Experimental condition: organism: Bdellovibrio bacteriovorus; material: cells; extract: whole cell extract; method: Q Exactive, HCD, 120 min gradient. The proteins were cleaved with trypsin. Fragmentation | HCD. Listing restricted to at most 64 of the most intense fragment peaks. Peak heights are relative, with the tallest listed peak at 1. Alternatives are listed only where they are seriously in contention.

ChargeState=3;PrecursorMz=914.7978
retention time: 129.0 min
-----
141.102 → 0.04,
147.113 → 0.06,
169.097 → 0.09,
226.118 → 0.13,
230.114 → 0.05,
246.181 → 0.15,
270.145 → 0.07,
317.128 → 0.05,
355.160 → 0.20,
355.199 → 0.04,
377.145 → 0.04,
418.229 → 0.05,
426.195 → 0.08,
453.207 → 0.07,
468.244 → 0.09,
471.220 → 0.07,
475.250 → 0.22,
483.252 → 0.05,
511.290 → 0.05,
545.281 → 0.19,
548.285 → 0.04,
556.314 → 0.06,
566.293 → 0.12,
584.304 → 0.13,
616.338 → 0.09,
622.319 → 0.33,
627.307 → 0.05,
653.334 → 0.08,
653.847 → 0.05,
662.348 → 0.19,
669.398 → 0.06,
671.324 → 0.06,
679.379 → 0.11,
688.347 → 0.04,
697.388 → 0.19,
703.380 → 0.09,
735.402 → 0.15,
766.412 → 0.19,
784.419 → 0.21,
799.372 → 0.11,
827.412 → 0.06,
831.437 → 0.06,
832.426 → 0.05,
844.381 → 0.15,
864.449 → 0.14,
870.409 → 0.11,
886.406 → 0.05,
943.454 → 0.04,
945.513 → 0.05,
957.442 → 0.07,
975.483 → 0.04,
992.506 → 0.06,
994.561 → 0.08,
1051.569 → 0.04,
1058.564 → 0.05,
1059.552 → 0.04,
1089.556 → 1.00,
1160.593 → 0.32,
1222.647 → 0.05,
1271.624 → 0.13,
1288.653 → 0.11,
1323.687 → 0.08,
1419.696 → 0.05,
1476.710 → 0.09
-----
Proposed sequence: PATGGSLLSPLGSQGMQAPQEIFGGDVK (0.99)
Modifications: none
Protein match: Type II secretion system protein GspD (B9G79_10885, A0A1Z3N9B1)
Location: 392-419
Taxon: Bdellovibrio bacteriovorus
Measured neutral mass: 2741.372 Da
Order taken from the database: P1-A2, G4-S6, P10-L11, S13-Q14, G25-D26
Peak labels: 147.113 (y1); 246.181 (y2); 418.229 (y4); 475.250 (y5); 622.319 (y6); 735.402 (y7); 864.449 (y8); 992.506 (y9); 1089.556 (y10); 545.281 (y10²⁺); 1160.593 (y11); 1288.653 (y12); 1419.696 (y13); 1476.710 (y14); 169.097 (b2); 270.145 (b3); 471.220 (b6); 584.304 (b7); 697.388 (b8); 784.419 (b9); 994.561 (b11); 1051.569 (b12); 1323.687 (b15); 975.483 (y9-NH3); 1271.624 (y12-NH3); 453.207 (b6-H2O); 566.293 (b7-H2O); 679.379 (b8-H2O); 766.412 (b9-H2O); 141.102 (a2); 226.118 (internal-PQ); 230.114 (internal-ATG); 317.128 (internal-QGM); 355.160 (internal-PQE); 355.199 (internal-SPLG); 377.145 (internal-FGGD); 426.195 (internal-APQE); 468.244 (internal-PQEI); 483.252 (internal-PLGSQ)